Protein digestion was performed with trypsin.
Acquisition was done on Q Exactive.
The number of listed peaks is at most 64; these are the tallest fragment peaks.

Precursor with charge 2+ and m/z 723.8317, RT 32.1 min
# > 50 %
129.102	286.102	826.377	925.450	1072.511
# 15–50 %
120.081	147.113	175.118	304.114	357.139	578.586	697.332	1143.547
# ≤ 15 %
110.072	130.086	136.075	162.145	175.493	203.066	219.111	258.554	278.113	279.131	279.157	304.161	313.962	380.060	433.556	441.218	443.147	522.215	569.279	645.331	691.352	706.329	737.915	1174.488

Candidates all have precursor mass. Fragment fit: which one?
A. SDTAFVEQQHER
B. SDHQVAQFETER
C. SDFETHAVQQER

A
How many b and y ions does each candidate match? 12 for A, 3 for B and 3 for C.

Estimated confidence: 99%
Fragment assignments: y1 = 175.118 | y2 = 304.161 | y3 = 441.218 | y4 = 569.279 | y5 = 697.332 | y6 = 826.377 | y7 = 925.450 | y8 = 1072.511 | y9 = 1143.547 | b2 = 203.066 | b3 = 304.114 | b5 = 522.215 | b3-H2O = 286.102 | b4-H2O = 357.139 | int(AF) = 219.111 | immonium H = 110.072 | immonium F = 120.081